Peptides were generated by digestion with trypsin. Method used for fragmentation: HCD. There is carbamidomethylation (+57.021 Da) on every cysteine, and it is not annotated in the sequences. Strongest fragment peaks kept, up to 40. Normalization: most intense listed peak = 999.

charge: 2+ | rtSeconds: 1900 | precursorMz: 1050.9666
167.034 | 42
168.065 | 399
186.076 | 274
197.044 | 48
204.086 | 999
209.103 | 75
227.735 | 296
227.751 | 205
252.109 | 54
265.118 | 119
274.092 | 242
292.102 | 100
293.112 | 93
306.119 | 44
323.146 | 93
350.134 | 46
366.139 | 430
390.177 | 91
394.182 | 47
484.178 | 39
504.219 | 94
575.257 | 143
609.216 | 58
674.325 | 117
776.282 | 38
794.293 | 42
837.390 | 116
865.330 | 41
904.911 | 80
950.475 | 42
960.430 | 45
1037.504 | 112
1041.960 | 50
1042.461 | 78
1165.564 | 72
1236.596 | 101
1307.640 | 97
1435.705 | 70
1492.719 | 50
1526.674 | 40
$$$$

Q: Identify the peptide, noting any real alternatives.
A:
  YEGSGDGGAAAQSLYVANHAY (prob. 99%)

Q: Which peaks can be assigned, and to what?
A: a2 (265.118); b2 (293.112); int. ANH (323.146); b3 (350.134); y3 (390.177); int. ANHA (394.182); y4 (504.219); y5 (575.257); b6 (609.216); y6 (674.325); b9-H2O (776.282); b9 (794.293); y7 (837.390); b10 (865.330); y19^2 (904.911); y8 (950.475); b20^2 (960.430); y9 (1037.504); precursor-H2O^2 (1041.960); precursor-NH3^2 (1042.461); y10 (1165.564); y11 (1236.596); y12 (1307.640); y14 (1435.705); y15 (1492.719); b16 (1526.674)

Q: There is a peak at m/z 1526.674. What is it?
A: That's b16 at m/z 1526.674, in other words the first 16 residues (YEGSGDGGAAAQSLYV), charge 1+.